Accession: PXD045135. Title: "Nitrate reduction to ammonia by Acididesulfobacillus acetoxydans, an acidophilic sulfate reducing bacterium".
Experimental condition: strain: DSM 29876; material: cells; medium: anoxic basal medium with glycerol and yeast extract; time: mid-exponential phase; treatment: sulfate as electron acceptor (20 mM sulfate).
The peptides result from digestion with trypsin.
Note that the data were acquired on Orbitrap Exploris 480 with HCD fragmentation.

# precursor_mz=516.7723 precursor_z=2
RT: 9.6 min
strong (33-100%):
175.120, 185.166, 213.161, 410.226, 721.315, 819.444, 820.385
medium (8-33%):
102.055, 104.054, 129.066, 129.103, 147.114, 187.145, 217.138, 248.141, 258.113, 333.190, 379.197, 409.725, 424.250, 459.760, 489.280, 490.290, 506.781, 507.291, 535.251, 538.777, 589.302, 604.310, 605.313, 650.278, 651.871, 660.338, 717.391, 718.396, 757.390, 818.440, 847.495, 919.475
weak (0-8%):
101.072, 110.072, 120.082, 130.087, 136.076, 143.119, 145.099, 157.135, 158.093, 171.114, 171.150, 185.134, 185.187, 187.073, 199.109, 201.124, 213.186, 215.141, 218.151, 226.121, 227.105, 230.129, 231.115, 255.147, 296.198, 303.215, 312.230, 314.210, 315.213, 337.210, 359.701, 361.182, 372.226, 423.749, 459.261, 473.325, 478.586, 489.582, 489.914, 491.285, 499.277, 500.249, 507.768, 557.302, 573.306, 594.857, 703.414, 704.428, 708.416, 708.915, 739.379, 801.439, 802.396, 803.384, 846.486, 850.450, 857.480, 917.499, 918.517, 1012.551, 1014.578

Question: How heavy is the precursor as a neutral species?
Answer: The m/z less the proton mass (1.00728), all multiplied by 2, is 1031.530 Da.

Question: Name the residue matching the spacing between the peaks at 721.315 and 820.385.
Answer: The observed gap, 99.070, agrees with the residue mass of valine (V), 99.068.

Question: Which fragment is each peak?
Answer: y8 = 820.39, a2 = 185.17, b2 = 213.16, y7 = 721.32, y1 = 175.12, y6 = 650.28, y5 = 535.25, y3 = 333.19, parent-H2O 2+ = 507.77, b3 = 312.23, y1-NH3 = 158.09

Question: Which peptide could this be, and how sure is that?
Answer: LVVADSDSAR (99%)
Probable second peptide in the scan: LVTLDKADR [z=2] - b3 = 314.21, y3 = 361.18, y4 = 489.28, y5 = 604.31, y6 = 717.39, y7 = 818.44